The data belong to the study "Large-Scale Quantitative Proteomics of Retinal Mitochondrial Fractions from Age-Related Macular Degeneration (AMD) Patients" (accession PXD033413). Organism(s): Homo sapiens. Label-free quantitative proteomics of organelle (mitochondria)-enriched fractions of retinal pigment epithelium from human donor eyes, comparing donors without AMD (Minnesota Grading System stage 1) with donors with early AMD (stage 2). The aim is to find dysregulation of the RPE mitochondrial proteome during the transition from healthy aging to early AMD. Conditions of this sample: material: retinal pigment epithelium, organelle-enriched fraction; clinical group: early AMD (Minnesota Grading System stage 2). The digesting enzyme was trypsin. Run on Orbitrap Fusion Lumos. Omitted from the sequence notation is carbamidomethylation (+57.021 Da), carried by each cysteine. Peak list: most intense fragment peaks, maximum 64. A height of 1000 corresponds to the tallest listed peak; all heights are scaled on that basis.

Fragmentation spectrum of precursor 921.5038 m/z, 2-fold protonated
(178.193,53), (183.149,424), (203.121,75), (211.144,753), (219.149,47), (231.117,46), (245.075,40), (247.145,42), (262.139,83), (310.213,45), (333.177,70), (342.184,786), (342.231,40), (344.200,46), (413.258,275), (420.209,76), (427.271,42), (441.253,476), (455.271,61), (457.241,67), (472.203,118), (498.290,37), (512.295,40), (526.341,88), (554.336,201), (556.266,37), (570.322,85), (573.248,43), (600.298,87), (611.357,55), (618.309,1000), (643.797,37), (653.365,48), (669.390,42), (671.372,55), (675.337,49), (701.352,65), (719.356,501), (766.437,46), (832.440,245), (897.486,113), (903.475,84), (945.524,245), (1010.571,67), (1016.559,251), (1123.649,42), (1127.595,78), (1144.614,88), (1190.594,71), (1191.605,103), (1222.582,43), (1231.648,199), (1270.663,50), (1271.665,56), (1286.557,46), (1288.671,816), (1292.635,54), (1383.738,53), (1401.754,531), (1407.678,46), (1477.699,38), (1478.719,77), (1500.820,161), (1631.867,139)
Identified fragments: a2 = 183.149, internal MV-CO = 203.121, b2 = 211.144, internal MV = 231.117, y2 = 262.139, y3 = 333.177, b3 = 342.184, internal LMV = 344.200, a4 = 413.258, y4 = 420.209, b4 = 441.253, internal PTSAD = 472.203, a5 = 526.341, b5 = 554.336, y6-H2O = 600.298, b6 = 611.357, y6 = 618.309, y7-H2O = 701.352, y7 = 719.356, y8 = 832.440, b9 = 897.486, y9 = 945.524, b10 = 1010.571, y10 = 1016.559, b11 = 1123.649, y11-NH3 = 1127.595, y11 = 1144.614, y12 = 1231.648, y13-H2O = 1270.663, y13-H2O+i = 1271.665, y13 = 1288.671, y14-H2O = 1383.738, y14 = 1401.754, y15 = 1500.820, y16 = 1631.867
Rank 1: PLMVLGSQALLTPTSADK, probability 99%
Modified residues: none; Chemical formula: C81H140N20O26S; Calculated monoisotopic mass: 1840.9968 Da; Error: -2.1 ppm; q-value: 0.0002; Source protein: 2-hydroxyacyl-CoA lyase 2 (ILVBL, A1L0T0); Position in protein: 286-303; Protein's organism: Homo sapiens; Precursor neutral mass: 1840.993 Da; Order not shown by the fragments: P1-L2, P13-T14, D17-K18